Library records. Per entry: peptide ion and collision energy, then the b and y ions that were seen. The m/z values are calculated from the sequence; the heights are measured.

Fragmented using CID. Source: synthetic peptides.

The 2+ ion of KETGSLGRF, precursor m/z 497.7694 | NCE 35
* 166.086   19 <y1>
* 252.127   8 <b5^2>
* 258.145   12 <b2>
* 290.166   2 <y5^2>
* 308.669   5 <b6^2>
* 318.677   3 <y6^2>
* 322.187   6 <y2>
* 337.179   4 <b7^2>
* 359.193   6 <b3>
* 369.201   5 <y7^2>
* 379.209   36 <y3>
* 415.230   24 <b8^2>
* 416.214   21 <b4>
* 433.722   13 <y8^2>
* 492.293   41 <y4>
* 503.246   5 <b5>
* 579.325   8 <y5>
* 616.330   100 <b6>
* 636.346   16 <y6>
* 673.352   16 <b7>
* 737.394   37 <y7>
* 829.453   2 <b8>
* 866.437   17 <y8>

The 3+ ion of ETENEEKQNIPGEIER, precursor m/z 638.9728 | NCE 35
* 209.126   1 <y3^2>
* 231.098   1 <b2>
* 302.158   1 <y5^2>
* 304.162   1 <y2>
* 350.685   28 <y6^2>
* 360.140   1 <b3>
* 407.227   1 <y7^2>
* 417.246   1 <y3>
* 464.248   1 <y8^2>
* 474.183   1 <b4>
* 494.715   1 <b8^2>
* 528.278   1 <y9^2>
* 546.288   2 <y4>
* 551.736   12 <b9^2>
* 592.325   1 <y10^2>
* 603.226   9 <b5>
* 603.310   9 <y5>
* 608.278   70 <b10^2>
* 656.804   2 <b11^2>
* 656.846   2 <y11^2>
* 685.315   1 <b12^2>
* 700.362   100 <y6>
* 721.368   1 <y12^2>
* 732.268   5 <b6>
* 749.836   1 <b13^2>
* 778.389   1 <y13^2>
* 806.378   1 <b14^2>
* 813.446   1 <y7>
* 842.910   1 <y14^2>
* 860.363   1 <b7>
* 870.900   1 <b15^2>
* 893.434   1 <y15^2>
* 927.489   1 <y8>
* 988.422   1 <b8>
* 1055.548   1 <y9>
* 1102.465   2 <b9>
* 1215.549   9 <b10>

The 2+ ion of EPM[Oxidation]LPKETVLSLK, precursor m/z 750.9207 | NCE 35
* 227.103   1 <b2>
* 260.197   2 <y2>
* 347.229   8 <y3>
* 374.138   2 <b3>
* 395.239   1 <y7^2>
* 421.210   1 <b7^2>
* 459.287   2 <y8^2>
* 460.313   4 <y4>
* 487.222   5 <b4>
* 507.813   4 <y9^2>
* 521.268   1 <b9^2>
* 559.381   3 <y5>
* 564.355   4 <y10^2>
* 584.275   1 <b5>
* 621.326   3 <b11^2>
* 637.873   30 <y11^2>
* 660.429   7 <y6>
* 677.868   5 <b12^2>
* 686.399   100 <y12^2>
* 712.370   5 <b6>
* 789.472   5 <y7>
* 841.412   1 <b7>
* 917.567   2 <y8>
* 942.460   1 <b8>
* 1014.619   54 <y9>
* 1041.529   2 <b9>
* 1127.703   9 <y10>
* 1154.613   2 <b10>
* 1241.645   2 <b11>
* 1274.739   1 <y11>
* 1354.729   2 <b12>
* 1371.792   1 <y12>

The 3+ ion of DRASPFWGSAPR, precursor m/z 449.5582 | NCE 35
* 136.571   1 <b2^2>
* 136.589   1 <y2^2>
* 172.090   1 <b3^2>
* 172.108   1 <y3^2>
* 175.119   1 <y1>
* 215.606   1 <b4^2>
* 215.624   1 <y4^2>
* 244.135   4 <y5^2>
* 264.132   6 <b5^2>
* 272.135   7 <b2>
* 272.172   7 <y2>
* 337.174   30 <y6^2>
* 337.666   31 <b6^2>
* 343.172   8 <b3>
* 343.209   8 <y3>
* 410.709   1 <y7^2>
* 430.706   100 <b7^2>
* 459.217   26 <b8^2>
* 459.235   26 <y8^2>
* 487.262   60 <y5>
* 502.733   12 <b9^2>
* 502.751   12 <y9^2>
* 527.257   1 <b5>
* 538.251   5 <b10^2>
* 538.270   5 <y10^2>
* 586.778   1 <b11^2>
* 616.320   1 <y11^2>
* 673.342   12 <y6>
* 674.326   59 <b6>
* 820.410   1 <y7>
* 860.405   4 <b7>
* 917.426   1 <b8>
* 917.463   1 <y8>
* 1004.458   1 <b9>
* 1004.495   1 <y9>

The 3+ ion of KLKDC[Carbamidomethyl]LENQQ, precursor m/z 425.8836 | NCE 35
* 147.076   12 <y1>
* 242.186   18 <b2>
* 243.158   3 <b4^2>
* 275.135   17 <y2>
* 323.173   26 <b5^2>
* 370.281   14 <b3>
* 379.715   4 <b6^2>
* 389.178   5 <y3>
* 444.236   4 <b7^2>
* 485.308   14 <b4>
* 501.258   19 <b8^2>
* 517.732   21 <y8^2>
* 518.221   8 <y4>
* 565.287   100 <b9^2>
* 574.274   9 <y9^2>
* 631.305   1 <y5>
* 645.339   4 <b5>
* 758.423   1 <b6>
* 791.335   1 <y6>
* 887.466   1 <b7>
* 1001.508   3 <b8>

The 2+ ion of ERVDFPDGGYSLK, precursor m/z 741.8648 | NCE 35
* 260.197   6 <y2>
* 286.151   5 <b2>
* 347.229   8 <y3>
* 370.185   1 <y7^2>
* 385.219   3 <b3>
* 430.201   2 <b7^2>
* 487.222   3 <b9^2>
* 492.245   2 <y9^2>
* 500.246   72 <b4>
* 510.292   5 <y4>
* 567.314   8 <y5>
* 568.754   5 <b10^2>
* 599.293   1 <y11^2>
* 612.270   8 <b11^2>
* 624.335   100 <y6>
* 647.315   31 <b5>
* 668.812   10 <b12^2>
* 677.344   45 <y12^2>
* 836.415   34 <y8>
* 859.394   90 <b7>
* 916.416   6 <b8>
* 973.437   8 <b9>
* 983.483   62 <y9>
* 1098.510   4 <y10>
* 1136.501   11 <b10>
* 1197.579   5 <y11>
* 1223.533   16 <b11>
* 1336.617   22 <b12>
* 1353.680   2 <y12>

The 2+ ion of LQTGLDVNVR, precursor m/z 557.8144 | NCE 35
* 175.119   1 <y1>
* 242.150   28 <b2>
* 274.187   2 <y2>
* 343.198   8 <b3>
* 358.208   1 <y6^2>
* 388.230   6 <y3>
* 400.219   2 <b4>
* 437.243   3 <y8^2>
* 487.299   6 <y4>
* 501.272   11 <y9^2>
* 513.303   8 <b5>
* 602.326   17 <y5>
* 628.330   3 <b6>
* 715.410   5 <y6>
* 727.398   2 <b7>
* 772.431   22 <y7>
* 841.441   1 <b8>
* 873.479   100 <y8>
* 940.510   2 <b9>
* 1001.537   1 <y9>